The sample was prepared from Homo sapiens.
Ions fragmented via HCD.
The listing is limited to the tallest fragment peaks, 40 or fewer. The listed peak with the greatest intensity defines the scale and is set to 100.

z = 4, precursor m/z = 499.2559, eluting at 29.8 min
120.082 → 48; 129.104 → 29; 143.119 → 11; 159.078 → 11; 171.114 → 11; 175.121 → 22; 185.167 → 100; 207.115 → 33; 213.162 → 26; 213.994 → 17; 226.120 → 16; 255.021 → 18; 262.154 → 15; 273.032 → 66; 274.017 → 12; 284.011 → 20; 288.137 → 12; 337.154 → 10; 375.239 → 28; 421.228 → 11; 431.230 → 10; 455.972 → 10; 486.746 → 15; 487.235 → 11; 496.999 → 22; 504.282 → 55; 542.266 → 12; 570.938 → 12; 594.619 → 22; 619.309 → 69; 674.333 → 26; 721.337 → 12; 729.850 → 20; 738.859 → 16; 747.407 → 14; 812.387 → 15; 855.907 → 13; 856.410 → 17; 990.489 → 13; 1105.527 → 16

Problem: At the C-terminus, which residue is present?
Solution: That is arginine (R).

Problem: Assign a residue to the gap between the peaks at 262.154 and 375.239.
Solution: They sit 113.085 apart, and that matches leucine or isoleucine (L/I) (residue mass 113.084).

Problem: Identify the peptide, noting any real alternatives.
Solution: IVASFENKDENKDEISR, very strong

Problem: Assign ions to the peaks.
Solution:
  175.12 y1
  262.15 y2
  375.24 y3
  504.28 y4
  619.31 y5
  747.41 y6
  431.23 y7++
  990.49 y8
  1105.53 y9
  674.33 y11++
  738.86 y12++
  812.39 y13++
  855.91 y14++
  570.94 y14+++
  594.62 y15+++
  213.16 b2
  486.75 y8-H2O++
  487.24 y8-NH3++
  729.85 y12-H2O++
  185.17 a2
  143.12 int(VA-CO)
  159.08 int(AS)
  171.11 int(VA)
  120.08 immonium F
  856.41 y14++ iso1

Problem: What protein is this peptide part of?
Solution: Protein BTG3 (BTG3, Q14201), residues 113 to 129.

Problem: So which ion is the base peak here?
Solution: That peak, m/z 185.167, is a2: the first 2 residues (IV), charge 1+, minus CO.

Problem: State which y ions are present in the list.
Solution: y1, y2, y3, y4, y5, y6, y7, y8, y9, y11, y12, y13, y14 and y15.